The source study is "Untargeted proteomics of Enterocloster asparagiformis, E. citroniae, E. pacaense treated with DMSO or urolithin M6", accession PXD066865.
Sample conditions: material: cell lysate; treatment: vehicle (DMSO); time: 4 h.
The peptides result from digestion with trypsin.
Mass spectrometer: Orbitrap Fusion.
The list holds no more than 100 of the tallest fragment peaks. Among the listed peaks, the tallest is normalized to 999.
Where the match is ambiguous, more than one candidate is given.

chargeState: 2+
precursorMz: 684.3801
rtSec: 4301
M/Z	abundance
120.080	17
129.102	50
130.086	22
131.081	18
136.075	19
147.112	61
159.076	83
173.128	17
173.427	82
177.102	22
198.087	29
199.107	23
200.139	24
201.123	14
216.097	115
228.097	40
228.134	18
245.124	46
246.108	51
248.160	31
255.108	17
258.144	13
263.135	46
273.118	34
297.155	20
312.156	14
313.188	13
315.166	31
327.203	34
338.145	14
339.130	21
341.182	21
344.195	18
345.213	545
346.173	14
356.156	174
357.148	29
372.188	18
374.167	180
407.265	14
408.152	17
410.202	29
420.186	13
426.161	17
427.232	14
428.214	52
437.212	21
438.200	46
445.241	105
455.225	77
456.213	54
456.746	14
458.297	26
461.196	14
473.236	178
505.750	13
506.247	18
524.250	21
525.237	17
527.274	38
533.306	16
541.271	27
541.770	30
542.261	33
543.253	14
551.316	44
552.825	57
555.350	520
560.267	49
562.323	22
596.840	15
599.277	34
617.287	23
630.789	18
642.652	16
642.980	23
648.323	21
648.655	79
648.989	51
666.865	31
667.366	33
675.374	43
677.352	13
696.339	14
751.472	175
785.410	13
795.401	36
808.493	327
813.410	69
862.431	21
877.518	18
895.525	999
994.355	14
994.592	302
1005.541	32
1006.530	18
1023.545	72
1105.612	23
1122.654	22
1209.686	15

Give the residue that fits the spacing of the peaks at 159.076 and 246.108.
The residue mass of serine (S) is 87.032, which matches the gap of 87.032.

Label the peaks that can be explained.
- y1, 147.11
- y2, 248.16
- y3, 345.21
- y4, 458.30
- y5, 555.35
- y7, 751.47
- y8, 808.49
- y9, 895.53
- y10, 994.59
- y11, 1122.65
- y12, 1209.69
- b2, 159.08
- b3, 246.11
- b4, 374.17
- b5, 473.24
- b6, 560.27
- b7, 617.29
- b9, 813.41
- b11, 1023.55
- y1-H2O, 129.10
- y1-NH3, 130.09
- y3-H2O, 327.20
- y9-H2O, 877.52
- y11-H2O(2+), 552.83
- b3-H2O, 228.10
- b4-H2O, 356.16
- b5-H2O, 455.23
- b5-NH3, 456.21
- b6-H2O, 542.26
- b7-H2O, 599.28
- b9-H2O, 795.40
- b11-H2O, 1005.54
- a2, 131.08
- a4, 346.17
- a5, 445.24
- a9, 785.41
- p-H2O(2+), 675.37
- int(SQ-H2O), 198.09
- int(PT), 199.11
- int(QV-CO), 200.14
- int(SQ), 216.10
- int(QV), 228.13
- int(GSQ-H2O), 255.11
- int(GSQ), 273.12
- int(SQV-H2O), 297.16
- int(SQV), 315.17
- int(VSGP), 341.18
- int(GSQV), 372.19
- int(PVPL), 407.27

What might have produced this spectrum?
TGSQVSGPVPLPTK, firm, 99%

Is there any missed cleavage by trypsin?
Zero missed sites.

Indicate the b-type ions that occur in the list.
b2, b3, b4, b5, b6, b7, b9 and b11.

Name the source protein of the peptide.
Small ribosomal subunit protein uS10 (rpsJ, A0A3E2V8E0, Enterocloster citroniae), residues 32 to 45; the same sequence is also encoded elsewhere (other genes: 1).

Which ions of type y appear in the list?
y1, y2, y3, y4, y5, y7, y8, y9, y10, y11 and y12.